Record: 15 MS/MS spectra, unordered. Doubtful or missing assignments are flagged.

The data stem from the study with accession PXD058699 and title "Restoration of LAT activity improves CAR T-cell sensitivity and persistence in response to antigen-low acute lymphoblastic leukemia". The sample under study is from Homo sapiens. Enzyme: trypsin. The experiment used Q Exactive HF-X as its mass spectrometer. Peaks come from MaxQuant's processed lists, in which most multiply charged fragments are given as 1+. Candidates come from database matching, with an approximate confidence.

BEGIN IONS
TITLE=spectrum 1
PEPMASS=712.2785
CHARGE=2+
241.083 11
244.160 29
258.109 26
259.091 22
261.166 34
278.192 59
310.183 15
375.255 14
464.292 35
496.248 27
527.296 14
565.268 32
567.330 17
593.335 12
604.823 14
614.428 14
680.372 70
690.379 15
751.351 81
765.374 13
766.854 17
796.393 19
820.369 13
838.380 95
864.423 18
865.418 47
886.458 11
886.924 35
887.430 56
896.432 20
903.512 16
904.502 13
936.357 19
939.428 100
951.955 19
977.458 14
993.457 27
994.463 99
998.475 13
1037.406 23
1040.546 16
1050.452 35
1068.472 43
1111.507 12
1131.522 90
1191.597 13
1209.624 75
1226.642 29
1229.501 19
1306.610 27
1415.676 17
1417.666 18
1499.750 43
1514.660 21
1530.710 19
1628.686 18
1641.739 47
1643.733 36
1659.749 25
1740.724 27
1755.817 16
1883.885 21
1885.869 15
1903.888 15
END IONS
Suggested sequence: no confident match

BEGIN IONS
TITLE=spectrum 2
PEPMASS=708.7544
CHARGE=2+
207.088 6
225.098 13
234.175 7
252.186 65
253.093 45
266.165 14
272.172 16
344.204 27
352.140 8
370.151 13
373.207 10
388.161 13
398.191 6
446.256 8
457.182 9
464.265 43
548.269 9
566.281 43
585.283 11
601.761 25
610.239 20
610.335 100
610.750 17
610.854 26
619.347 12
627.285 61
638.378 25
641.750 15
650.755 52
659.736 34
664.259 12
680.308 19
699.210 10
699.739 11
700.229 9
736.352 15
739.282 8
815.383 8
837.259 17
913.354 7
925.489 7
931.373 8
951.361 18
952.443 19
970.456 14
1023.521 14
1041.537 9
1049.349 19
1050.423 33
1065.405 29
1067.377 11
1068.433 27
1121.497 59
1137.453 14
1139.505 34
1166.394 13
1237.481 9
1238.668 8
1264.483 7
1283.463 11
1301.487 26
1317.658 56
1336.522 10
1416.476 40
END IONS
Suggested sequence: YSHS[+79.9663]GSSS[+79.9663]PDTK[+4.0251]
How sure: 80%
Lower-ranked matches: YSHS[+79.9663]GSS[+79.9663]SPDTK[+4.0251] [15%]
Too few site-determining ions to place the modification firmly.
What each peak is, taking the likeliest candidate: y2 (252.186), y4 (464.265), y10-98 (1068.433), b3 (388.161), b3-18 (370.151), y10 (1166.394), precursor-18^2 (699.739), b6 (699.210), b4-98 (457.182), precursor-17^2 (700.229), y4-18 (446.256), y9-98 (931.373), y2-18 (234.175)

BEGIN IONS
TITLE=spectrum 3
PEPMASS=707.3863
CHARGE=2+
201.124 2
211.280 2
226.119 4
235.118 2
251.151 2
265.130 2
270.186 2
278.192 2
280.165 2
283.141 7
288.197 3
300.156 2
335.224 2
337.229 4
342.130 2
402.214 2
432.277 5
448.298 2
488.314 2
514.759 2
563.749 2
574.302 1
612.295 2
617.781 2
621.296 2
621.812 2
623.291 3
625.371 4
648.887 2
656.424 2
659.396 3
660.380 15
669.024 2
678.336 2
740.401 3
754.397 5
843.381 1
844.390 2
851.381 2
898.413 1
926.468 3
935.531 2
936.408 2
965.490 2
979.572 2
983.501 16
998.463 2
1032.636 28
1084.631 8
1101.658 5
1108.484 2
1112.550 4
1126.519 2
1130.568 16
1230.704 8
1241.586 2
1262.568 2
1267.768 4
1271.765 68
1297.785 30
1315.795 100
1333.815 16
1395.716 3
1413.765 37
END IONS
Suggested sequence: LTS[+79.9663]PLR[+6.0201]PPEGVR[+6.0201]
How sure: 60%
Lower-ranked matches: LT[+79.9663]SPLR[+6.0201]PPEGVR[+6.0201] [20%]
Too few site-determining ions to place the modification firmly.
What each peak is, taking the likeliest candidate: precursor (1413.765), y9 (1032.636), y6 (660.380), y10-98 (1101.658), b6 (754.397), y3 (337.229), b6-98 (656.424), b9-98 (979.572)

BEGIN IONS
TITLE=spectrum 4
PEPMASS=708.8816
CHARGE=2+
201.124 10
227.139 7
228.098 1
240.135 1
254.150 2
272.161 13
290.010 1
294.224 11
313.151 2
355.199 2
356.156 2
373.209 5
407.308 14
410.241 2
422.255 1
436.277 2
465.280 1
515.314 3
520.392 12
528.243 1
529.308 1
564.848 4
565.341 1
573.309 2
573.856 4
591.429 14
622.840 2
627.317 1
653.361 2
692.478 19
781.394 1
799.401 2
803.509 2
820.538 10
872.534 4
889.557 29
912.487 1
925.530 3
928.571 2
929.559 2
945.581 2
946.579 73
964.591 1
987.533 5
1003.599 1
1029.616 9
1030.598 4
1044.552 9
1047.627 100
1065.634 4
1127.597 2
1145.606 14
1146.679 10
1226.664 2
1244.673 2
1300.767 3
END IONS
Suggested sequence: TAVTGS[+79.9663]QTALLLR[+6.0201]
How sure: 99%
Lower-ranked matches: none close
What each peak is: y10-98 (1047.627), y9-98 (946.579), y8-98 (889.557), y6 (692.478), y3 (407.308), y5 (591.429), y10 (1145.606), b3 (272.161), y4 (520.392), y2 (294.224), y7 (820.538), internal VT (201.124), y9 (1044.552), y8 (987.533), b4 (373.209), y11-98^2 (573.856), b4-18 (355.199), b3-18 (254.150), y11^2 (622.840), b9-98 (799.401), y11-18 (1226.664), y10-18 (1127.597), y10^2 (573.309), y11 (1244.673), y7-17 (803.509), b7-98 (627.317), b10-98 (912.487)

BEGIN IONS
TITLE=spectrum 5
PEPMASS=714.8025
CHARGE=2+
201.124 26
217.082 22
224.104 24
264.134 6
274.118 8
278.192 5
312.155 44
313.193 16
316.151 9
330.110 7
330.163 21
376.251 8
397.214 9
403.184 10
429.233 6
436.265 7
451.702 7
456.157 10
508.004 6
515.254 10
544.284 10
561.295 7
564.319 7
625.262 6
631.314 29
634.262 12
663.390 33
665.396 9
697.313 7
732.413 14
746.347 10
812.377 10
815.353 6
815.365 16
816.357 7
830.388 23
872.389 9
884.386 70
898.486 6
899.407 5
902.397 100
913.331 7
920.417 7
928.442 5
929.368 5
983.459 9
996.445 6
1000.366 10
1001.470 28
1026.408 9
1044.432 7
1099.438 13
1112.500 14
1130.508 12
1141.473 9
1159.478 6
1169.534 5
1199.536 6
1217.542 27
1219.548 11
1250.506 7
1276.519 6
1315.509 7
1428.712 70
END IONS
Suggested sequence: ISEVSS[+79.9663]DSFTDR[+6.0201]
How sure: 98%
Lower-ranked matches: none close
What each peak is: y8-98 (902.397), b3-18 (312.155), y5 (631.314), y9-98 (1001.470), y11-98 (1217.542), b2 (201.124), internal SE (217.082), b3 (330.163), y7-98 (815.365), y9 (1099.438), y10-98 (1130.508), y4 (544.284), y6 (746.347), y8 (1000.366), internal SEVS (403.184), internal SEV (316.151), y3 (397.214), y7-98 isotope (816.357), y7 (913.331), y8-98^2 (451.702), y11 (1315.509), b4 (429.233)

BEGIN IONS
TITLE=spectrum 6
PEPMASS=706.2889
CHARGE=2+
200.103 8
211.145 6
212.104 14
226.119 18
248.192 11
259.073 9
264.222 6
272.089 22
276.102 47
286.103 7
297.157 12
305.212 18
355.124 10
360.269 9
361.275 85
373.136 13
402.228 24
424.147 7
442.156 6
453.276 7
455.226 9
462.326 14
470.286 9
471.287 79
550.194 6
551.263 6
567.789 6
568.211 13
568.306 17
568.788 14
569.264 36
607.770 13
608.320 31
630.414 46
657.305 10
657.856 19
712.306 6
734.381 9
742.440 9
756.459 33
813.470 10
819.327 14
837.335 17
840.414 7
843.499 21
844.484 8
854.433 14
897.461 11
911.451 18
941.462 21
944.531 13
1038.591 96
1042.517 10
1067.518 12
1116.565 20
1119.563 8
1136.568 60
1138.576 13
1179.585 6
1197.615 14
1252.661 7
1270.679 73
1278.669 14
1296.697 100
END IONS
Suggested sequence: S[+79.9663]SDTSGS[+79.9663]PATPLK[+4.0251]
How sure: 65%
Lower-ranked matches: SS[+79.9663]DTSGS[+79.9663]PATPLK[+4.0251] [30%]
Too few site-determining ions to place the modification firmly.
What each peak is, taking the likeliest candidate: y3 (361.275), y6 (630.414), y8-98 (756.459), b3-98 (272.089), y9 (941.462), y9-98 (843.499), y8 (854.433), y4 (462.326), b4-98 (373.136), y10-98 (944.531), precursor-98^2 (657.305), y10 (1042.517), y2 (264.222)

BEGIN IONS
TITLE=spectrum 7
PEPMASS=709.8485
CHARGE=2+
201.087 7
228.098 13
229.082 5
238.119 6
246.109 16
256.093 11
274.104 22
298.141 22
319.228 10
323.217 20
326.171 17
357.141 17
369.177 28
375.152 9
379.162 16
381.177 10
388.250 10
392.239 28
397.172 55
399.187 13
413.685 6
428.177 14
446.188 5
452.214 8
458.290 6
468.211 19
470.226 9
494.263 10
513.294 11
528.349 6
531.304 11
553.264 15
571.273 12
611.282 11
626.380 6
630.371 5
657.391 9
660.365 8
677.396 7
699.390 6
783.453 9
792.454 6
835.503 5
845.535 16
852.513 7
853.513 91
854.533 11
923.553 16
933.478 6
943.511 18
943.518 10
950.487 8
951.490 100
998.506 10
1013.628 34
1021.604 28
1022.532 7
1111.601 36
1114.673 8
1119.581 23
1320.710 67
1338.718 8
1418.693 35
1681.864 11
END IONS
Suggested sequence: PDSPVDVK[+4.0251]TQS[+79.9663]R[+6.0201]
How sure: 45%
Lower-ranked matches: PDSPVDVK[+4.0251]T[+79.9663]QSR[+6.0201] [10%]
Too few site-determining ions to place the modification firmly.
What each peak is, taking the likeliest candidate: b4 (397.172), precursor (1418.693), y9-98 (1021.604), a4 (369.177), y9 (1119.581), b9 (943.511), b4-18 (379.162), b6 (611.282), y8 (1022.532)

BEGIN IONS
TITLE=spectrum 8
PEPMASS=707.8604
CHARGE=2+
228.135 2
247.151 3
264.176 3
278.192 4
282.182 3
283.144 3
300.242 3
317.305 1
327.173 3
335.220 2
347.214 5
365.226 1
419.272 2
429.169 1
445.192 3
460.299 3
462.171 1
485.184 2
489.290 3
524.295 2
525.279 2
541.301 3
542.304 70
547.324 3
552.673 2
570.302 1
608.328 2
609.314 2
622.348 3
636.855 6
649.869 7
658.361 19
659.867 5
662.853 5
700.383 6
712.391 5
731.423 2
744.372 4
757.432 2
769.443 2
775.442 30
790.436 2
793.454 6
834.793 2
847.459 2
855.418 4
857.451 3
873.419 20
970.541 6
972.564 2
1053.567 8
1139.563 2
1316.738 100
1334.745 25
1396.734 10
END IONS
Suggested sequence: TR[+6.0201]T[+79.9663]LLSDPTYR[+6.0201]
How sure: 98%
Lower-ranked matches: none close
What each peak is: y4 (542.304), b7-98 (775.442), b7 (873.419), y9-98 (1053.567), y8 (970.541), b3-98 (347.214), b7-18 (855.418), y6 (744.372), b2-17 (247.151), b2 (264.176), y7 (857.451), b4-98 (460.299), y2-17 (327.173), b3 (445.192), y4-18 (524.295), y4-17 (525.279)

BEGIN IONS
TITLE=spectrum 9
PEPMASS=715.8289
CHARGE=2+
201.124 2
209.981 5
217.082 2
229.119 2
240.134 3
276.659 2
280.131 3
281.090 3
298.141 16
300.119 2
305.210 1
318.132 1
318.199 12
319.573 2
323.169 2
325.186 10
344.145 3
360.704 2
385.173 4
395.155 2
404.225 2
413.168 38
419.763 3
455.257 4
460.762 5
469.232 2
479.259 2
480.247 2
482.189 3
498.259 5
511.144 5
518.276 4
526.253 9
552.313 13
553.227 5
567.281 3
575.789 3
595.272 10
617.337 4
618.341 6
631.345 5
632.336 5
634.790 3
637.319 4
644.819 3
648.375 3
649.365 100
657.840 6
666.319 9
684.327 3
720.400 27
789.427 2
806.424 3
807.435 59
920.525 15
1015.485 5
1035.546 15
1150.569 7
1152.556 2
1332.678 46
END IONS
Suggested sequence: S[+79.9663]LDDLSAPPHHR[+6.0201]
How sure: 99%
Lower-ranked matches: none close
What each peak is: y5 (649.365), y7 (807.435), b4-98 (413.168), y6 (720.400), b3-98 (298.141), y9 (1035.546), y8 (920.525), y4 (552.313), y2 (318.199), b5-98 (526.253), y10 (1150.569), b4 (511.144), y11^2 (632.336), b10-98 (1015.485), y8^2 (460.762), y9^2 (518.276), y3 (455.257), y10^2 (575.789), b7-98 (684.327), y10-17^2 (567.281), b2 (281.090), internal LDD (344.145), y6^2 (360.704), y7^2 (404.225), internal LS (201.124), b11-98 (1152.556), y7-18 (789.427), internal PPHH (469.232), internal LD (229.119)

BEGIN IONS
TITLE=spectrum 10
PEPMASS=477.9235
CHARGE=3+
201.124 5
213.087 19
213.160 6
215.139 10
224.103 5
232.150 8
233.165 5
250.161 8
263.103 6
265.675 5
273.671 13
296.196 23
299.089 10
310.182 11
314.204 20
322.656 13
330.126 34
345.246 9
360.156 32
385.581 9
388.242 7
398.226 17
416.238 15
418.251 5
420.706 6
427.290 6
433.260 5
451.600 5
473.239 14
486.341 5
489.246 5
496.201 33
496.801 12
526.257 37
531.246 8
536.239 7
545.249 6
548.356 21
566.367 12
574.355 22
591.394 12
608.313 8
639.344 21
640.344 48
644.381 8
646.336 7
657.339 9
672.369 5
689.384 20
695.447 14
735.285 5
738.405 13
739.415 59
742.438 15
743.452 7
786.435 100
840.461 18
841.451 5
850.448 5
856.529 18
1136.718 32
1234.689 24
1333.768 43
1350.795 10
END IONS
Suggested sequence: R[+6.0201]S[+79.9663]PSK[+4.0251]PDFLYK[+4.0251]
How sure: 95%
Lower-ranked matches: R[+6.0201]SPS[+79.9663]K[+4.0251]PDFLYK[+4.0251] [5%]
Too few site-determining ions to place the modification firmly.
What each peak is, taking the likeliest candidate: y6 (786.435), b2 (330.126), b4-18 (496.201), internal PDF (360.156), y2-18 (296.196), y4 (574.355), b5-98 (548.356), y2 (314.204), y5 (689.384), b4-98 (416.238), internal PDFL (473.239), b2-98 (232.150), b5 (646.336), y3 (427.290), b7-18^2 (420.706), y5-17 (672.369)

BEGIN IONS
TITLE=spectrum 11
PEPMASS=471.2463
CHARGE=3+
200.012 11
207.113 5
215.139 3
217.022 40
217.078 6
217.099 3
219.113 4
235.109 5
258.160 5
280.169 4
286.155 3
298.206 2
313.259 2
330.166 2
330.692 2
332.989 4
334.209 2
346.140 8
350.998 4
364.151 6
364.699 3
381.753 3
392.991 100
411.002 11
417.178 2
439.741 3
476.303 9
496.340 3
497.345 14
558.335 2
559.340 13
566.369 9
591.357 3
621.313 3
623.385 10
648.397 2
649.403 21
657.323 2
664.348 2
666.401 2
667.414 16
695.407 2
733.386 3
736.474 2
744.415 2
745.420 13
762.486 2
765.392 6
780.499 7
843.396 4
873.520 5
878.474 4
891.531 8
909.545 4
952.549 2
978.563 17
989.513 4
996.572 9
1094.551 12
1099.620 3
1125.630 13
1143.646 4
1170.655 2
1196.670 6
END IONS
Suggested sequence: VAFSEITS[+79.9663]PSK[+4.0251]R[+6.0201]
How sure: 98%
Lower-ranked matches: none close
What each peak is: y6-98 (667.414), y4 (497.345), y9 (1094.551), y5-98 (566.369), y9-98 (996.572), internal FSE-18 (346.140), y7-98 (780.499), internal FSE (364.151), y6 (765.392), y8-18 (989.513), y7 (878.474), y8-98 (909.545), y10-98 (1143.646), y7^2 (439.741), y10^2 (621.313), y5 (664.348), y6-98^2 (334.209), y2 (313.259), internal SEI (330.166)

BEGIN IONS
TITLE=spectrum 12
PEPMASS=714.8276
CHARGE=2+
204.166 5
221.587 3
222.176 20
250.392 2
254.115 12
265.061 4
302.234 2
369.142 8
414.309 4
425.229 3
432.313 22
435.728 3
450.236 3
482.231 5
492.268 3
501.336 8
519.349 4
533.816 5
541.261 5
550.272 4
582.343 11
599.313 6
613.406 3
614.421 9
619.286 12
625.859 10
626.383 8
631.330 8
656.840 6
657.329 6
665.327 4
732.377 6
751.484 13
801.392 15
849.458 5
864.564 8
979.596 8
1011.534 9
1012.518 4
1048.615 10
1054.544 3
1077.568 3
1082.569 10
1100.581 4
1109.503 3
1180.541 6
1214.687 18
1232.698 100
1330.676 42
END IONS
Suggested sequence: S[+79.9663]PSDLHIS[+79.9663]PLAK[+4.0251]
How sure: 99%
Lower-ranked matches: none close
What each peak is: y4 (432.313), y2 (222.176), y7-98 (751.484), b6-98 (619.286), b3-98 (254.115), y11-98^2 (582.343), y6-98 (614.421), y8-98 (864.564), y9-98 (979.596), y5-98 (501.336), b4-98 (369.142), y11^2 (631.330), y5 (599.313), b7-98 (732.377), b11-98 (1180.541), b5-98 (482.231), y2-18 (204.166), y10-98^2 (533.816), y7 (849.458), internal PSDLH (550.272), y4-18 (414.309), b2 (265.061), b10-98 (1109.503), y9 (1077.568), y7^2 (425.229)

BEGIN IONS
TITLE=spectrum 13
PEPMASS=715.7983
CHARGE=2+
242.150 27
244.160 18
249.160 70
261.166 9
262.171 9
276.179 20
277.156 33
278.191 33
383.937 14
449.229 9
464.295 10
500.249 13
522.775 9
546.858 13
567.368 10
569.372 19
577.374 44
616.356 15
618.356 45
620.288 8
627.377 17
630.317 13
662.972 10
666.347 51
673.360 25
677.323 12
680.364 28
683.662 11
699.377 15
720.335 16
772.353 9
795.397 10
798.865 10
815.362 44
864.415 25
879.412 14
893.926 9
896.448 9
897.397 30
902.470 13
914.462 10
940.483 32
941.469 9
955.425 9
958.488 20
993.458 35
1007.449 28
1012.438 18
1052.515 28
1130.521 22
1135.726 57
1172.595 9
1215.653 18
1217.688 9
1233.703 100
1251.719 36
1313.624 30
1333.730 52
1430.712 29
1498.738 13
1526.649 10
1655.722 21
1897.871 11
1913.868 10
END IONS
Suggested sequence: LYTS[+79.9663]APNTS[+79.9663]QGK[+4.0251]
How sure: 50%
Lower-ranked matches: LYTS[+79.9663]APNT[+79.9663]SQGK[+4.0251] [20%]; LYT[+79.9663]SAPNTS[+79.9663]QGK[+4.0251] [10%]
Too few site-determining ions to place the modification firmly.
What each peak is, taking the likeliest candidate: a2 (249.160), y7 (815.362), b2 (277.156), y9-98 (955.425)

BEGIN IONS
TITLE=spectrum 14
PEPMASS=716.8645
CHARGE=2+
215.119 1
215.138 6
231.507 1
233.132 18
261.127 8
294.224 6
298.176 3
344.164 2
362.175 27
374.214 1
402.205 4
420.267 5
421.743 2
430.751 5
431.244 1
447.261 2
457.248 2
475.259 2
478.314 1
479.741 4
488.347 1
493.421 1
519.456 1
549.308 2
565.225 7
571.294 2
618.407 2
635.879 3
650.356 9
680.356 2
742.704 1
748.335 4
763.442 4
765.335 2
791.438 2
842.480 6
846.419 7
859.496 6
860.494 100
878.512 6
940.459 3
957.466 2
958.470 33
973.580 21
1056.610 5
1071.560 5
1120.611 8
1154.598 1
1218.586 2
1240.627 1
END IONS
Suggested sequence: TLM[+15.9949]LPLTEGS[+79.9663]LR[+6.0201]
How sure: 90%
Lower-ranked matches: TLM[+15.9949]LPLT[+79.9663]EGSLR[+6.0201] [5%]
Too few site-determining ions to place the modification firmly.
What each peak is, taking the likeliest candidate: y8-98 (860.494), y8 (958.470), b3 (362.175), y9-98 (973.580), internal LM[+15.9949]-28 (233.132), y6-98 (650.356), y10-98 (1120.611), internal LM[+15.9949] (261.127), y2 (294.224), b2 (215.138), y9 (1071.560), y4-98 (420.267), y8-98^2 (430.751), y7-98 (763.442), y8^2 (479.741), y6 (748.335), b3-64 (298.176), y8-18 (940.459), y5-98 (549.308), b3-18 (344.164), b4 (475.259), y10 (1218.586), a4 (447.261), b4-18 (457.248), internal LM[+15.9949]L (374.214), y10-64 (1154.598)

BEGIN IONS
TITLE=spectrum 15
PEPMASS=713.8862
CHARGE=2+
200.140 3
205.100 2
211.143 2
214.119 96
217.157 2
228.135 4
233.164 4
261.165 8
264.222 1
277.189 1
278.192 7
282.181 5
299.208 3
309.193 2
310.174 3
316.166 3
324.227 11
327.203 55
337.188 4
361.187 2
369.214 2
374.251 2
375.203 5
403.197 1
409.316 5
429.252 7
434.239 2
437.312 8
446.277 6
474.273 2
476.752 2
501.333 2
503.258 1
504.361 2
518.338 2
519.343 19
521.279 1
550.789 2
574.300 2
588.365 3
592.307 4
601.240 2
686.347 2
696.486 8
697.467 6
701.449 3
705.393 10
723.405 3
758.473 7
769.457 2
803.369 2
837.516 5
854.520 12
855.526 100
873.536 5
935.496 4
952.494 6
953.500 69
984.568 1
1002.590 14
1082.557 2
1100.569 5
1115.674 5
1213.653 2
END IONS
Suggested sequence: VNLFPGLS[+79.9663]PSALK[+4.0251]
How sure: 99%
Lower-ranked matches: none close
What each peak is: y9-98 (855.526), b2 (214.119), y9 (953.500), b3 (327.203), y5 (519.343), y10-98 (1002.590), internal LF (261.165), y8-98 (758.473), a4 (446.277), y10 (1100.569), internal NLF (375.203), y11-98 (1115.674), y9-18 (935.496), internal NL (228.135), internal LF-28 (233.164), a3 (299.208), y6-98 (588.365), y7-98 (701.449), internal NL-28 (200.140), b3-17 (310.174), y10-18 (1082.557), y5-18 (501.333), b4 (474.273), y10^2 (550.789), y11 (1213.653), b3-18 (309.193), y6 (686.347), internal PSAL (369.214), y2 (264.222)